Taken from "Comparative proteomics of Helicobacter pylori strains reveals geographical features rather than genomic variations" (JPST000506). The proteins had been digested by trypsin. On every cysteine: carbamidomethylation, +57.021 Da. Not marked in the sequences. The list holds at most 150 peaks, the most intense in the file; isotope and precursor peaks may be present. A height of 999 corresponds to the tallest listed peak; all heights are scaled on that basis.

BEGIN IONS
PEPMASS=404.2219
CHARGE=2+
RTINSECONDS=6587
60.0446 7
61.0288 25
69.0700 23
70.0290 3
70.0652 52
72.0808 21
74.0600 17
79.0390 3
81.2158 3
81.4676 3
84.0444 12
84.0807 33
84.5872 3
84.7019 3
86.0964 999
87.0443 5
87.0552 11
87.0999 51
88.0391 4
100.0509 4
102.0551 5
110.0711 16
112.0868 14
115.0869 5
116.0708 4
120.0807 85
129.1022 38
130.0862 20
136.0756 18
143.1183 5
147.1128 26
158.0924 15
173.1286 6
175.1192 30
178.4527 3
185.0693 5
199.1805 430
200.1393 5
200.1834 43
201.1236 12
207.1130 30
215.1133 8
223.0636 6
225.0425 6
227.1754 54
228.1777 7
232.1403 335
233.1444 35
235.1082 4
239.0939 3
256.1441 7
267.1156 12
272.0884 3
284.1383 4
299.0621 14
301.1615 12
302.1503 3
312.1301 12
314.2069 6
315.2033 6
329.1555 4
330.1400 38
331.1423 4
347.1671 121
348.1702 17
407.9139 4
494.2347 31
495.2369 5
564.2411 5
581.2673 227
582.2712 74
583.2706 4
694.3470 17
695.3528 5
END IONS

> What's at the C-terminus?
Residue: arginine (R).

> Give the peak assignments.
60.0446: S immonium; 86.0964: L/I immonium; 87.0999: L/I immonium isotope; 88.0391: D immonium; 112.0868: R-17 immonium; 120.0807: F immonium; 158.0924: y1-17; 173.1286: IS-28 internal; 175.1192: y1; 199.1805: a2; 200.1834: a2 isotope; 201.1236: IS internal; 227.1754: b2; 228.1777: b2 isotope; 314.2069: b3; 494.2347: y4; 495.2369: y4 isotope; 564.2411: y5-17; 581.2673: y5; 582.2712: y5 isotope; 583.2706: y5 2nd isotope; 694.3470: y6; 695.3528: y6 isotope

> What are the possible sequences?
{"LISGDFR": "95%"}

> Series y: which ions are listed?
y1, y4, y5 and y6.

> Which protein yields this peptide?
Toprim domain-containing protein (RGC53_08000, A0AAW8XJT6, Helicobacter pylori), residues 261 to 267.